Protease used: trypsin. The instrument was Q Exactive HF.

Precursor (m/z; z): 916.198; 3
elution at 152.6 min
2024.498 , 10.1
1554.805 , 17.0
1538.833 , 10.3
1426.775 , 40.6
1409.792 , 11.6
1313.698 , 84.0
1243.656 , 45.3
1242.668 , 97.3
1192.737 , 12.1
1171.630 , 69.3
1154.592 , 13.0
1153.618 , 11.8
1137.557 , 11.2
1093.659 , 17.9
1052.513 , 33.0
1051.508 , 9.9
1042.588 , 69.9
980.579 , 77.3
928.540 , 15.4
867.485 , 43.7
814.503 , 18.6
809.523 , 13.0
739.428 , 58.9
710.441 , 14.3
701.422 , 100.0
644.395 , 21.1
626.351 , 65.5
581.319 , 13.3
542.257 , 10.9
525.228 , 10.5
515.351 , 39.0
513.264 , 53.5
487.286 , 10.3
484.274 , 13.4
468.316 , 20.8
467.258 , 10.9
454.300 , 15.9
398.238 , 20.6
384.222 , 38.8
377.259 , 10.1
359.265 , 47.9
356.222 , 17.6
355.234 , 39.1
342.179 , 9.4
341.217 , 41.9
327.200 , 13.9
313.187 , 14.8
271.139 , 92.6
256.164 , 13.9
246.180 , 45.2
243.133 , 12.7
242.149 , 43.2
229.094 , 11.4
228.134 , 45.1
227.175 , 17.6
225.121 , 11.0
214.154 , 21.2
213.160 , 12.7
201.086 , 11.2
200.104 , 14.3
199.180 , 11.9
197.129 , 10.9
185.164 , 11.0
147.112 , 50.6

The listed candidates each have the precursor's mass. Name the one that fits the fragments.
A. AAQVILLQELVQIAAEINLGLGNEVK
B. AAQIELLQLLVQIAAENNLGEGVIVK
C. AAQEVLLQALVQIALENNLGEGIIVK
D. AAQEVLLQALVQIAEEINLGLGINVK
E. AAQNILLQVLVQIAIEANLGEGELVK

B fits best.

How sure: 99%
Peak identities: 701.422 is y7; 1242.668 is y12; 271.139 is b3; 1313.698 is y13; 980.579 is b9; 1042.588 is y10; 1171.630 is y11; 626.351 is b6; 739.428 is b7; 513.264 is b5; 147.112 is y1; 359.265 is y3; 246.180 is y2; 228.134 is VQ internal; 867.485 is b8; 242.149 is QI internal; 341.217 is LVQ internal; 1426.775 is y14; 355.234 is LLQ internal; 515.351 is y5; 384.222 is b4; 214.154 is QI-28 internal; 644.395 is y6; 468.316 is LLQL internal; 814.503 is y8; 1093.659 is b10; 227.175 is LL internal; 454.300 is QLLV internal; 928.540 is y9; 313.187 is AQI internal; 200.104 is AQ internal; 256.164 is IAA internal; 484.274 is QIEL internal; 1154.592 is y11-17; 213.160 is LV internal; 243.133 is IE internal; 1192.737 is b11; 199.180 is LL-28 internal; 1153.618 is y11-18; 229.094 is NN internal; 201.086 is AE internal; 185.164 is LV-28 internal; 225.121 is IE-18 internal; 342.179 is NNL internal